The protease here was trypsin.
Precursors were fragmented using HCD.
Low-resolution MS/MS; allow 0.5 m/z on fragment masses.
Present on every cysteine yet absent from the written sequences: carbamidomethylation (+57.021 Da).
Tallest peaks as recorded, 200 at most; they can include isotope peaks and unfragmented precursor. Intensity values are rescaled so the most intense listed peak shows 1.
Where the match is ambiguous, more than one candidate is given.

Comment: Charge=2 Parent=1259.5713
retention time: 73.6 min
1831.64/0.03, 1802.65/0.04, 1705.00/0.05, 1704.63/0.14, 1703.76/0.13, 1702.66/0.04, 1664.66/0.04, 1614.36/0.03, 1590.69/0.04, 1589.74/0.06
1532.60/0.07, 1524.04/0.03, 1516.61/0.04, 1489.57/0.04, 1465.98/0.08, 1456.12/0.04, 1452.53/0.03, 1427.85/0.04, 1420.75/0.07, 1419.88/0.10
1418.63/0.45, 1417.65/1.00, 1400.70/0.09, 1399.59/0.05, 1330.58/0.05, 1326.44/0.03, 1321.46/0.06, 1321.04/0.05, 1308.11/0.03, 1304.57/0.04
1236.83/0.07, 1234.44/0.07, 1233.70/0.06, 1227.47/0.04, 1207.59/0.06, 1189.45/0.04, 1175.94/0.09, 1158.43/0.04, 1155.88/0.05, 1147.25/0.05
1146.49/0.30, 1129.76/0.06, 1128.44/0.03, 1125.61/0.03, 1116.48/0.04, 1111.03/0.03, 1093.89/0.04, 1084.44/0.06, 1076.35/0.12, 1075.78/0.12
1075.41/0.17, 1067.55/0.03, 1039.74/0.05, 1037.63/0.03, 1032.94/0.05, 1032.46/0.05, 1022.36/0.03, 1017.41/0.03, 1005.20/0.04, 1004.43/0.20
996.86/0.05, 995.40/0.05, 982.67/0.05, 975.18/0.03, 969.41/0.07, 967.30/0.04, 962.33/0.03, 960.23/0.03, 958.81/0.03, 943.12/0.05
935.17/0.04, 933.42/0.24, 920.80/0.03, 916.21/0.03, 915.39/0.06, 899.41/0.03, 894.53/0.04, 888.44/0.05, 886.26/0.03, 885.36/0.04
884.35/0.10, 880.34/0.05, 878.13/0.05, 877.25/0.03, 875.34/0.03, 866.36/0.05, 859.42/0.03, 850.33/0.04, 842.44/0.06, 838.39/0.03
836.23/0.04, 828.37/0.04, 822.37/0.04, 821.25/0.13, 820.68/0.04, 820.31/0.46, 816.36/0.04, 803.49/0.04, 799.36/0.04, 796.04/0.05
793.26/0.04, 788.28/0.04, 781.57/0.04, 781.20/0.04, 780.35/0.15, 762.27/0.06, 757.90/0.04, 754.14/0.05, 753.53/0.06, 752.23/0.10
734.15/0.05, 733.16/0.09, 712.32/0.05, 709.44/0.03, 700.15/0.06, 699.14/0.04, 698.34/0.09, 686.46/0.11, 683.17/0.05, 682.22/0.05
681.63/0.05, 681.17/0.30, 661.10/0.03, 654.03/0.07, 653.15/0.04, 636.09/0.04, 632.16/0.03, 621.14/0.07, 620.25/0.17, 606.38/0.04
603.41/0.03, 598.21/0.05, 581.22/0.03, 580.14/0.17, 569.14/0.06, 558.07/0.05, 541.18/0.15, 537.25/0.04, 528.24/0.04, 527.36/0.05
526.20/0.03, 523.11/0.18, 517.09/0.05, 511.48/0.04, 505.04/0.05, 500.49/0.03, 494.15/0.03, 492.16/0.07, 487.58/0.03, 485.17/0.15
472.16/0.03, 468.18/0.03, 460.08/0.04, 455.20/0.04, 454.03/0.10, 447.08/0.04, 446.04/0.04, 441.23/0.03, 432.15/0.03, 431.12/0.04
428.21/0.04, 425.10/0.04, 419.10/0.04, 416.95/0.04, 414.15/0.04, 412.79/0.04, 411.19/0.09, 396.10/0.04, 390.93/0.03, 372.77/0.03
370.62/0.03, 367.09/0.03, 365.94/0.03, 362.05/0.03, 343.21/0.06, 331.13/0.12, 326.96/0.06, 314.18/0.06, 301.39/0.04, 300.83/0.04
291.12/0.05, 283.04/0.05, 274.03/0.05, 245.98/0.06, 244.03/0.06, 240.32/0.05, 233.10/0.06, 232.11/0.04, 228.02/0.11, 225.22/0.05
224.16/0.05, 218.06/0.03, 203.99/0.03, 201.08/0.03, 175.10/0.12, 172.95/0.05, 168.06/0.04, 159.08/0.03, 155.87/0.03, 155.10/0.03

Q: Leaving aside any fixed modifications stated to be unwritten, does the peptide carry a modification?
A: No.

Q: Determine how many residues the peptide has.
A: The peptide has 24 residues.

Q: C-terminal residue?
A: Residue: arginine (R).

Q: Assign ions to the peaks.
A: {"175.10": "y1 +R", "274.03": "y2 +V", "331.13": "y3 +G", "620.25": "y5 +CE", "733.16": "y6 +L", "820.31": "y7 +S", "933.42": "y8 +L", "1004.43": "y9 +A", "1075.41": "y10 +A", "1146.49": "y11 +A", "1417.65": "y14 +PSS", "1532.60": "y15 +D", "1589.74": "y16 +G", "1703.76": "y17 +N", "558.07": "b4", "915.39": "y8-H2O", "1399.59": "y14-H2O", "1400.70": "y14-NH3", "454.03": "b3-NH3", "698.34": "b6-H2O", "969.41": "b9-NH3", "1084.44": "b10-NH3", "455.20": "b3-NH3 iso1", "621.14": "y5 iso1", "699.14": "b6-H2O iso1", "734.15": "y6 iso1", "916.21": "y8-H2O iso1", "1418.63": "y14 iso1", "1590.69": "y16 iso1", "1704.63": "y17 iso1"}

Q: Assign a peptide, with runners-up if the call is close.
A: CFYSGTVNGDPSSAAALSLCEGVR
Reliability: 99%

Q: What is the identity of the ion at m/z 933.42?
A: The peak at m/z 933.42 is assigned to y8, which represents the last 8 residues (LSLCEGVR), charge 1+.

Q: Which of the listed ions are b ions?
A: b4.

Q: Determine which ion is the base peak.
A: mz=1417.65; ion=y14; description=the last 14 residues (PSSAAALSLCEGVR), charge 1+

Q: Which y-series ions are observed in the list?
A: y1, y2, y3, y5, y6, y7, y8, y9, y10, y11, y14, y15, y16 and y17.